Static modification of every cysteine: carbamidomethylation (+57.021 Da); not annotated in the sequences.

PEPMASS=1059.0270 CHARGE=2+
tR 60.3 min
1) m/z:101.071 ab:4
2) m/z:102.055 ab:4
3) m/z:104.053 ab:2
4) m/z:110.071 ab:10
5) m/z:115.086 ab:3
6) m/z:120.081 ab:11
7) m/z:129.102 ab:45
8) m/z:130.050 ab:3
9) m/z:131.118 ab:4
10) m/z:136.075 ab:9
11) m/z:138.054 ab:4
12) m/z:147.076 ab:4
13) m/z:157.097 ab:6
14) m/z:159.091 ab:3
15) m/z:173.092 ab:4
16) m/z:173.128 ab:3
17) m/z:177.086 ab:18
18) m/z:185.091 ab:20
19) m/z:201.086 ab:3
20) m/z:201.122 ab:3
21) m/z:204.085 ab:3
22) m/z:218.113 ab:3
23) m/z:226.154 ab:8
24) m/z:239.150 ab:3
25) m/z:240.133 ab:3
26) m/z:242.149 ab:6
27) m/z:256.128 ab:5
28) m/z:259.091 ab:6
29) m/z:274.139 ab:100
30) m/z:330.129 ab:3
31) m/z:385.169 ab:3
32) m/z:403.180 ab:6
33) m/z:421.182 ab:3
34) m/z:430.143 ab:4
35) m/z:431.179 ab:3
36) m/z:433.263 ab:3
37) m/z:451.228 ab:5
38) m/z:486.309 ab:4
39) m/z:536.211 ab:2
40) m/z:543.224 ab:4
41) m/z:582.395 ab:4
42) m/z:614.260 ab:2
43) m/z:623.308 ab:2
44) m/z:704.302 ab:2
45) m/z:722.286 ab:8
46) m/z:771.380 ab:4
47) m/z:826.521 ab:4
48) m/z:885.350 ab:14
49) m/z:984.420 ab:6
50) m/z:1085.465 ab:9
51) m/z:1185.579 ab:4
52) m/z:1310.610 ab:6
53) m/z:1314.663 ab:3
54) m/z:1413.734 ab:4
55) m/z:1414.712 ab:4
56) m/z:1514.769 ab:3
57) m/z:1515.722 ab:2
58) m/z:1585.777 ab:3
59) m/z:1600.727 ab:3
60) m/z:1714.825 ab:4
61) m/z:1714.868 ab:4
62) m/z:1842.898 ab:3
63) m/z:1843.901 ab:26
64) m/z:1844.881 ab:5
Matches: {"MIKLGLGIDEDEVTAEEPSA": 0.90}
Molecular formula: C90H149N21O35S
Theoretical neutral mass: 2116.0246 Da
Error: +7.0 ppm
Explained intensity: 41%
Bonds covered: 8 of 19
From protein: Heat shock protein HSP 90-beta (Hsp90ab1, P11499)
Position in protein: 683-702
Precursor neutral mass: 2116.039 Da
Stretches of unproven order: M1-L4, G5-I8, D9-E12, A15-E16, S19-A20
Matched peaks: 102.055 is immonium E, 104.053 is immonium M, 177.086 is y2, 256.128 is y3-H2O, 274.139 is y3, 330.129 is internal AEE, 385.169 is y4-H2O, 403.180 is y4, 431.179 is internal TAEE, 486.309 is b4, 704.302 is y7, 826.521 is b8, 1314.663 is b12, 1413.734 is b13, 1514.769 is b14, 1714.868 is b16, 1843.901 is b17

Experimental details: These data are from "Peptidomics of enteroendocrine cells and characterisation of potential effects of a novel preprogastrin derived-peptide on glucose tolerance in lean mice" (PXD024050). The sample derives from Mus musculus. Prep note: protease digestion skipped. Measurements were performed with Q Exactive as the instrument.